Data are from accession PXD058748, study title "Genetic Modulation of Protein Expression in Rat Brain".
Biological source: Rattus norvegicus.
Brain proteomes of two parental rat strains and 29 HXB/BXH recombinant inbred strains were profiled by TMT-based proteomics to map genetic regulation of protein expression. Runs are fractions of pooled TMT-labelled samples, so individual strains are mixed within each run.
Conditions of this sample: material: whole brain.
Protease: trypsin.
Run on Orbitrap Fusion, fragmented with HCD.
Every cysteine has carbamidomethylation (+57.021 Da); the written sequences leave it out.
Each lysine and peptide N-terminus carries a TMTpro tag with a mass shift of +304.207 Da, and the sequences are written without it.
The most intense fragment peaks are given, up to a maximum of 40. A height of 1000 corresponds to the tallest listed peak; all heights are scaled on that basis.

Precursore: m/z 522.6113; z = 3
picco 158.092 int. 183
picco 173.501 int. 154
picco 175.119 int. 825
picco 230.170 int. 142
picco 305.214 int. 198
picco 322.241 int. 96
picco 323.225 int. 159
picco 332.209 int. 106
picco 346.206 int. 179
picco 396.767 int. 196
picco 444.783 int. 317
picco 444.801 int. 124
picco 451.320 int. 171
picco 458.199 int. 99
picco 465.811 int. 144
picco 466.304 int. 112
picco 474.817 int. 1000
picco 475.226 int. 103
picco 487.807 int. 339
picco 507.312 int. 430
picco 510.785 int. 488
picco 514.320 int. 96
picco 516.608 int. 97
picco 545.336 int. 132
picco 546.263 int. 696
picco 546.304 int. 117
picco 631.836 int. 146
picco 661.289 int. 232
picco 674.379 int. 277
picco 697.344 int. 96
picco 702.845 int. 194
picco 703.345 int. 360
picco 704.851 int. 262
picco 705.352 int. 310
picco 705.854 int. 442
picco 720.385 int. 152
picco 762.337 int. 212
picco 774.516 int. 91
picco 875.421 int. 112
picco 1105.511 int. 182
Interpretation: RTELTDANGER, almost certain, 99%
Monoisotopic mass: 1564.8130 Da; Share of listed intensity explained: 44%; From protein: Disco-interacting protein 2 homolog C (Dip2c, D3ZZB0); Residues: 1483-1493; Residues the ladder does not order: T2-E3, N8-G9
What each peak is:
| m/z | ion |
|---|---|
| 158.092 | y1-NH3 |
| 175.119 | y1 |
| 305.214 | intact tag |
| 346.206 | b3++ |
| 458.199 | y4-NH3 |
| 475.226 | y4 |
| 510.785 | b6++ |
| 516.608 | p-H2O+++ |
| 545.336 | b2-NH3 |
| 546.263 | y5 |
| 546.304 | b7++ |
| 631.836 | b9++ |
| 661.289 | y6 |
| 674.379 | b3-NH3 |
| 762.337 | y7 |
| 875.421 | y8 |
| 1105.511 | y10 |